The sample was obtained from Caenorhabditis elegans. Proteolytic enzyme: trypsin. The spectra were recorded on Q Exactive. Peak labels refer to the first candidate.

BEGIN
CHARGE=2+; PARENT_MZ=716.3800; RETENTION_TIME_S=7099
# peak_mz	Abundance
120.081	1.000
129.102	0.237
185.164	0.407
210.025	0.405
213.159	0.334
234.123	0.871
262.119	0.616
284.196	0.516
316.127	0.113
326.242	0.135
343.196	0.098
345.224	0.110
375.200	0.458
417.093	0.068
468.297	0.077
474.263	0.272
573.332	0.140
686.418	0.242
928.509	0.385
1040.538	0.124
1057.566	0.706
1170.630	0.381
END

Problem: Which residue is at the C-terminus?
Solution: Arginine, symbol R.

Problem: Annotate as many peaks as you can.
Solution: y3 +IGR at 345.224; y4 +E at 474.263; y5 +V at 573.332; y6 +L at 686.418; y8 +NQ at 928.509; y9 +E at 1057.566; y10 +I at 1170.630; b2 +NF at 262.119; b3 +I at 375.200; y9-NH3 at 1040.538; a2 at 234.123; int(LV-CO) at 185.164; int(LV) at 213.159; imm F at 120.081

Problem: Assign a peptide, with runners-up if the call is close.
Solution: NFIENQLVEIGR (99%)